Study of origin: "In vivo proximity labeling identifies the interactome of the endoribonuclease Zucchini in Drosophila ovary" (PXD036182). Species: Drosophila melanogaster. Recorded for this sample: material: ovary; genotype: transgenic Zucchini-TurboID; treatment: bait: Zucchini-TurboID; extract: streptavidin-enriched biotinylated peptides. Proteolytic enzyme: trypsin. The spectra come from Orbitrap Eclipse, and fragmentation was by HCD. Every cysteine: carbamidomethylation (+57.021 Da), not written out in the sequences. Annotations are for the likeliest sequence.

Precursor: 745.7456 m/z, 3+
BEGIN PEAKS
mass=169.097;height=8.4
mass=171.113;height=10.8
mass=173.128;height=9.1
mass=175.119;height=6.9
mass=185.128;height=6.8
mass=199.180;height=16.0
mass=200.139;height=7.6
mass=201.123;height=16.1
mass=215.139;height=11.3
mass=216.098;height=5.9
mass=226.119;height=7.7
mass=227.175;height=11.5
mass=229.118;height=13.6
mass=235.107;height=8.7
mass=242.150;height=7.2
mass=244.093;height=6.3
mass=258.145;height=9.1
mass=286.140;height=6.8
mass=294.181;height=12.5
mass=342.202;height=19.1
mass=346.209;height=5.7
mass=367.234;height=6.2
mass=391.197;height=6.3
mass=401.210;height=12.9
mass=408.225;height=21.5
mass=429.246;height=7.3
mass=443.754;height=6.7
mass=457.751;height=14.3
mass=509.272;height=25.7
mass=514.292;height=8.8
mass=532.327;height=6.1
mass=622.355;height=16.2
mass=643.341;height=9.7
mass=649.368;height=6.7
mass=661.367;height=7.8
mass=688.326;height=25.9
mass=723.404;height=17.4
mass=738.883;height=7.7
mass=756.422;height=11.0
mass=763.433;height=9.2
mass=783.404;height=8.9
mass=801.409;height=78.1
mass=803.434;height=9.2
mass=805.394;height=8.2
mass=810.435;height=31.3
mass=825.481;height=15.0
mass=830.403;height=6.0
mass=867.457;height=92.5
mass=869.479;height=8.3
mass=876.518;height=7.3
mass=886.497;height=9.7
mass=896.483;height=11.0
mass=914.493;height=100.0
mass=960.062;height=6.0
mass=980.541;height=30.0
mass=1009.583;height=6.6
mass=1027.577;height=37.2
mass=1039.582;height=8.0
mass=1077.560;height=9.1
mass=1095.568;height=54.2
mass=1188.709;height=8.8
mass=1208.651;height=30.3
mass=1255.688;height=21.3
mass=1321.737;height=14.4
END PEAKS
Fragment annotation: 171.113 LG internal, 199.180 LI-CO internal, 200.139 AK internal, 201.123 DL-CO internal, 215.139 TL internal, 216.098 TN internal, 227.175 LI internal, 229.118 DL internal, 258.145 LGS internal, 286.140 GDL internal, 294.181 y2, 342.202 DLI internal, 391.197 y3-NH3, 401.210 b9++, 408.225 y3, 429.246 b5, 457.751 b10++, 509.272 y4, 514.292 b11++, 622.355 y5, 661.367 y12++, 688.326 b8, 723.404 y6, 783.404 b9-H2O, 801.409 b9, 810.435 y7, 867.457 y8, 886.497 a10, 896.483 b10-H2O, 914.493 b10, 980.541 y9, 1027.577 b11, 1077.560 y10-H2O, 1095.568 y10, 1208.651 y11, 1255.688 b13, 1321.737 y12
Call: SAKAASGDLIIIDLGSTLTNFK - 0.99
PTMs: none; Chemical formula: C99H167N25O33; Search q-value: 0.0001; Order not fixed by the main ion series: S1-A5, S6-D8, F21-K22